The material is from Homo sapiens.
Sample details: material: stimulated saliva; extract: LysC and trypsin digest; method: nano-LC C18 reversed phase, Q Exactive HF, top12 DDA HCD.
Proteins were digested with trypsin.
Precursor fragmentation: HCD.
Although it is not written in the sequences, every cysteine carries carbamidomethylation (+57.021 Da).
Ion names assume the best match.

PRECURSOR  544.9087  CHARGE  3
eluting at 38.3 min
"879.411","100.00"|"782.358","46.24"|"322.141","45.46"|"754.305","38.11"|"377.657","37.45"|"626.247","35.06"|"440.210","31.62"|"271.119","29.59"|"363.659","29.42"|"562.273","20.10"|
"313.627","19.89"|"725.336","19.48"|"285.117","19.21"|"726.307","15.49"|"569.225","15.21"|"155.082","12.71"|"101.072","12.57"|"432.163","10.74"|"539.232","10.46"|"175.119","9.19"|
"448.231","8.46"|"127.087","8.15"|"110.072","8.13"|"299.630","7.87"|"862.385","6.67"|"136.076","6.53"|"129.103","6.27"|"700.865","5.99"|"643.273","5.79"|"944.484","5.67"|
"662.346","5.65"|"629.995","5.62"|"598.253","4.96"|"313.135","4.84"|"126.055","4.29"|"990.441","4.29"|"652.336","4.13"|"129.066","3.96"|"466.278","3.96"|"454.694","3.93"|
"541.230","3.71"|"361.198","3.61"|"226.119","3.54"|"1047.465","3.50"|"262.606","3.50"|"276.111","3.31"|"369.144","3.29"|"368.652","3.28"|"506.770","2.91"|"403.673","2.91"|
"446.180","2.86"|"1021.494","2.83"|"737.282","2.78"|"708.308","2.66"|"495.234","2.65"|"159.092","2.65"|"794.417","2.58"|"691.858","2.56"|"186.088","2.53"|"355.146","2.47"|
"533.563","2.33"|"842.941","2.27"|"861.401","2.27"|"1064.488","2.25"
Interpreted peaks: 879.411 y7, 782.358 y6, 754.305 b6, 377.657 b6++, 626.247 b5, 440.210 y7++, 562.273 y4, 313.627 b5++, 725.336 y5, 285.117 b4++, 726.307 a6, 569.225 b4, 155.082 int PG, 101.072 imm(Q), 432.163 b3, 539.232 prec-NH3+++, 175.119 y1, 448.231 y3, 127.087 int PG-CO, 110.072 imm(H), 862.385 y7-NH3, 136.076 imm(Y), 598.253 a5, 990.441 y8-NH3, 454.694 b8++, 541.230 a4, 361.198 y2, 226.119 int QP, 1047.465 y9-NH3, 276.111 b4-H2O++, 369.144 b6-NH3++, 368.652 b6-H2O++, 446.180 b8-NH3++, 737.282 b6-NH3, 708.308 y5-NH3, 495.234 y8-H2O++, 159.092 imm(W), 186.088 int GQ, 861.401 y7-H2O, 1064.488 y9
Peptide call: CRDHGQPGYNSWR (confidence 0.99)
Modifications: only the fixed ones; Molecular formula: C68H97N25O21S; Calculated mass: 1631.7012 Da; Precursor mass error: +1.9 ppm; Intensity explained: 74%; Cleavages seen: 10 of 12; Taxon: Homo sapiens; Order taken from the database: C1-D3